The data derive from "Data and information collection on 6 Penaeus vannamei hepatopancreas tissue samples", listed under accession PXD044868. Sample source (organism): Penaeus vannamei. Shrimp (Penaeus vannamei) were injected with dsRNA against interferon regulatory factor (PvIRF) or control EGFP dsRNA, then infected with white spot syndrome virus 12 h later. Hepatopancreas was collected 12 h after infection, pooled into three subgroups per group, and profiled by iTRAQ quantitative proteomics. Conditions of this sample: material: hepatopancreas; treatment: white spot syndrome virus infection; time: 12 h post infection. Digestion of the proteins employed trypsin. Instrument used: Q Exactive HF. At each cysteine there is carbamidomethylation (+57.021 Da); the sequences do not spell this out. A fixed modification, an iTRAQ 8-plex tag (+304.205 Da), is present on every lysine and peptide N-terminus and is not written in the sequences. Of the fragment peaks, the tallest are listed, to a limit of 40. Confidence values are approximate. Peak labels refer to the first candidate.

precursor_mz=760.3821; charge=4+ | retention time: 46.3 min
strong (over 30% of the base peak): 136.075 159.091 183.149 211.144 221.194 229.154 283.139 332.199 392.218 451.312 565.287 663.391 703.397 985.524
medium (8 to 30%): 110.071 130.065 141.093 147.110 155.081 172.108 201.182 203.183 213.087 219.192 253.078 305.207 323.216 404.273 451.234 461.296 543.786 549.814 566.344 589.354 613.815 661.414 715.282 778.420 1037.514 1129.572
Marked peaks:
  451.31 y1 +K
  566.34 y2 +D
  663.39 y3 +P
  332.20 y3 2+
  778.42 y4 +D
  1037.51 y7 +GMA
  461.30 b2 +GV
  589.35 b3 +Q
  703.40 b4 +N
  985.52 b7 +PGQ
  155.08 internal PG
  283.14 internal PGQ
  136.08 imm(Y)
  159.09 imm(W)
  305.21 cleaved tag
Top candidate: GVQNPGQLEGVYDPGWGMADPDK [90%]
Modifications: only the fixed ones
Elemental formula: C120[13C]14H204N34[15N]2O42S
Error: -2.4 ppm
Share of listed intensity explained: 50%
Bonds covered: 9 of 22
Cleavage: one end was not made by the enzyme
Order taken from the database: G1-V2, P5-Q7, L8-W16, G17-A19